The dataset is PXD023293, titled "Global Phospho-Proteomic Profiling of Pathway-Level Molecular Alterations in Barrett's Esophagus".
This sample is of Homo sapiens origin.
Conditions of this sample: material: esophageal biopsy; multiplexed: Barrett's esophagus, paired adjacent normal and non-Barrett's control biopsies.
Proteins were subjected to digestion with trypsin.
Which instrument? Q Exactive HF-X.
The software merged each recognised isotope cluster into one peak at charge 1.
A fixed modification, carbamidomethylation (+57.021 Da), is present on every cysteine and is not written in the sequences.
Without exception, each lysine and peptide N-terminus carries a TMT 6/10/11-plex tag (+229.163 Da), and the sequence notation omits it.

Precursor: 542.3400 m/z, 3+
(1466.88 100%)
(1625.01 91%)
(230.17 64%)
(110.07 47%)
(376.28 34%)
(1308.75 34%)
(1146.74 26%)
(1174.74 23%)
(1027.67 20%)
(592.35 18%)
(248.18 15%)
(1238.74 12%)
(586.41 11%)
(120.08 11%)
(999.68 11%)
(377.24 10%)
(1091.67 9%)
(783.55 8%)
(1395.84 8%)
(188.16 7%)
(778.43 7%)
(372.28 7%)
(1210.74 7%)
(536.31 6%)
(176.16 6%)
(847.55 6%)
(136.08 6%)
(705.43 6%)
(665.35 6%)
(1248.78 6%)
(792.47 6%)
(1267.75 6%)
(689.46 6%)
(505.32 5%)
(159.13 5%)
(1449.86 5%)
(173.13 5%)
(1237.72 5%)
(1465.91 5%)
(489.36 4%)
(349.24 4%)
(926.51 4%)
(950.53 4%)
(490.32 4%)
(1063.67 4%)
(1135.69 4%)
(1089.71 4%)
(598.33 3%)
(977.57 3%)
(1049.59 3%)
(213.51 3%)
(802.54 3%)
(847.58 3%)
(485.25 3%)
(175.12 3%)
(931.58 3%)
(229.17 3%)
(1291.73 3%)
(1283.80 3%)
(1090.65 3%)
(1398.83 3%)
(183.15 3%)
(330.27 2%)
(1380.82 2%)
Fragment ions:
376.28,y1 +K
536.31,y2 +C
665.35,y3 +E
778.43,y4 +L
1135.69,y5 +K
1248.78,y6 +L
377.24,b1 +F
490.32,b2 +L
847.58,b3 +K
1089.71,b5 +LE
349.24,a1
1625.01,parent
120.08,Imm-F
230.17,cleaved tag
Sequence: FLKLECK
Reliability: 90%
Modifications: only the fixed ones
Formula: C67[13C]12H132N13[15N]3O17S
Calculated monoisotopic mass: 1623.9991 Da
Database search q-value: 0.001
Protein's organism: Homo sapiens
Precursor neutral mass: 1623.998 Da